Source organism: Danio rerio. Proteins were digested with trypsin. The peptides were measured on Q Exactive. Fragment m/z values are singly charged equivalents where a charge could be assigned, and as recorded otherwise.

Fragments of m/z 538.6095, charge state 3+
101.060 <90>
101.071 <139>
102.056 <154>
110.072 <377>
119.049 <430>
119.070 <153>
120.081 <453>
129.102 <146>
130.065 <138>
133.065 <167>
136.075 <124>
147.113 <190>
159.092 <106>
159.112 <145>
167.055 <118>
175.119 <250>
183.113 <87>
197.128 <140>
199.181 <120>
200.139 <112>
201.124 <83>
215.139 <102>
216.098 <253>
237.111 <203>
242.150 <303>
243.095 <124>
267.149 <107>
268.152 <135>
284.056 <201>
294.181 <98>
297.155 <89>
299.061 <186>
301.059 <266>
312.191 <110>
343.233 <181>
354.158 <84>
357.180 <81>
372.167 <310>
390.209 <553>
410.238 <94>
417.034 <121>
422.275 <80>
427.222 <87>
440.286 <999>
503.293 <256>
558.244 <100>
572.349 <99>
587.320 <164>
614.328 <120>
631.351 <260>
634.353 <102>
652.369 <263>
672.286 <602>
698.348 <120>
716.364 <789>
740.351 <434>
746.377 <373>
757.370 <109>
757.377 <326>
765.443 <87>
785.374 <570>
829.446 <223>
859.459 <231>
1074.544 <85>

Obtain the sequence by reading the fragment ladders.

The precursor appears at m/z 538.6095 with charge 3+; its neutral mass is 1612.807 Da.

Reading from the C-terminal end, the y series starts at water plus a proton (19.018):
y1 147.113: +128.095 = K
y3 343.233: +196.120 = tentatively P + V, order unknown
y4 440.286: +97.053 = P
y5 587.320: +147.034 = M(+15.99)
y6 716.364: +129.044 = E
y7 829.446: +113.082 = L/I
Gap between the last y ion and the whole peptide (MH+): 784.37 = a gap, not read here

With a proton (1.007) as the starting point, the b ladder from the N-terminus reads:
b? 372.167: +371.160 = a gap, not read here
b? 558.244: +186.077 = W
b? 672.286: +114.042 = N
b? 785.374: +113.088 = L/I

These steps get as far as <gap 371.160>WNLLEM[Oxidation]P<gap 196.120>K, leaving the gaps open. Each L may be isoleucine.

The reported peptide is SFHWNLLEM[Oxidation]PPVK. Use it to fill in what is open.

Gap 371.160 -> SFH (371.159)
Gap 196.120 -> PV (196.121)
Whole peptide: calculated 1612.807 Da, measured 1612.807.

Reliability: confident, 99%
Peaks accounted for: 440.29 is y4, 716.36 is y6, 672.29 is b5, 785.37 is b6, 120.08 is immonium F, 110.07 is immonium H, 757.38 is a6, 372.17 is b3, 652.37 is y6-CH4SO, 829.45 is y7, 147.11 is y1, 343.23 is y3, 587.32 is y5, 102.06 is immonium E, 129.10 is y1-H2O, 698.35 is y6-H2O, 159.09 is immonium W, 558.24 is b4, 294.18 is int PPV, 765.44 is y7-CH4SO, 354.16 is b3-H2O, 422.28 is y4-H2O